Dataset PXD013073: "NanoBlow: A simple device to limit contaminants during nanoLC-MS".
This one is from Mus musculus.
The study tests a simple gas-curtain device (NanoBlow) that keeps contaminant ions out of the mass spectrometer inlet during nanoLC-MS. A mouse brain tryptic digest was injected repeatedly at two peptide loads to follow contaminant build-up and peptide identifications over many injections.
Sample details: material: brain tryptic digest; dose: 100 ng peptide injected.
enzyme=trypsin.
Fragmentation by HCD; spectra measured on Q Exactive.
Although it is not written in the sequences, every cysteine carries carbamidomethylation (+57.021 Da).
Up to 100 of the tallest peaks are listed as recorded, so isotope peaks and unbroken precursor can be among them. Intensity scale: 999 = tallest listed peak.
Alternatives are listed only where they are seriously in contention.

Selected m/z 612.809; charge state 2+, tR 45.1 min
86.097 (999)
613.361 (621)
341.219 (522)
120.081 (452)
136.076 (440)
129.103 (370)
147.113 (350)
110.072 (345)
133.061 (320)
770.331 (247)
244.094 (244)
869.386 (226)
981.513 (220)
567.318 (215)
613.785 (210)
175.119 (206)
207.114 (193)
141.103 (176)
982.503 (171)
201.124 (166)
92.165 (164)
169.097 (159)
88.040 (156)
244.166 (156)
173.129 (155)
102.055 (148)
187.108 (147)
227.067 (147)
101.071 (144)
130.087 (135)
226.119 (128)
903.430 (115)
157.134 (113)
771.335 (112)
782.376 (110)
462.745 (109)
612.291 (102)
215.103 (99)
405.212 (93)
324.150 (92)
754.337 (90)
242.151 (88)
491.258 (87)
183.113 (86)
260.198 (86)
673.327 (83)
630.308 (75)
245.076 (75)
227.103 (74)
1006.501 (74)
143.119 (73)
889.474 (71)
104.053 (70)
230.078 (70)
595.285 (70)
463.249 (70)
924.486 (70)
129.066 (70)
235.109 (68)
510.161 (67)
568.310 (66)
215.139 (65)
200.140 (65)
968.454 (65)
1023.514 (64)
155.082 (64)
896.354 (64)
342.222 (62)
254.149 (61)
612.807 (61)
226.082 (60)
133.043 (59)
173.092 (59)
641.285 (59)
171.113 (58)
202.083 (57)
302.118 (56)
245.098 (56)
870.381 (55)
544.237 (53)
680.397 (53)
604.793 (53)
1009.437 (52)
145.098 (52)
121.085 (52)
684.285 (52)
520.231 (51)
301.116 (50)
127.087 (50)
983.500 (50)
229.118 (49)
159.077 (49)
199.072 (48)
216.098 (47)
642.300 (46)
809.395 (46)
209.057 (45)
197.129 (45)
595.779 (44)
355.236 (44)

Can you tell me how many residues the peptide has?
Peptide length = 11 residues.

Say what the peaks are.
147.113 [y1 +K] | 244.166 [y2 +P] | 341.219 [y3 +P] | 567.318 [y5 +PE] | 680.397 [y6 +L] | 924.486 [y8 +PM(+15.99)] | 462.745 [y8++] | 981.513 [y9 +G] | 491.258 [y9++] | 244.094 [b2 +DQ] | 301.116 [b3 +G] | 129.103 [y1-H2O] | 130.087 [y1-NH3] | 405.212 [y7-H2O++] | 226.082 [b2-H2O] | 227.067 [b2-NH3] | 88.040 [a1] | 216.098 [a2] | 302.118 [int. GPM(+15.99)] | 86.097 [imm(L/I)] | 101.071 [imm(Q)] | 102.055 [imm(E)] | 104.053 [imm(M)] | 245.098 [b2 isotope] | 342.222 [y3 isotope] | 463.249 [y8++ isotope]

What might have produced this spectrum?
{"DQGPM(+15.99)LPEPPK": "confident"}

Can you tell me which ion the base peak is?
What appears at m/z 86.097 is imm(L/I), namely the immonium ion of leucine or isoleucine.

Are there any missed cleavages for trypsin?
None present.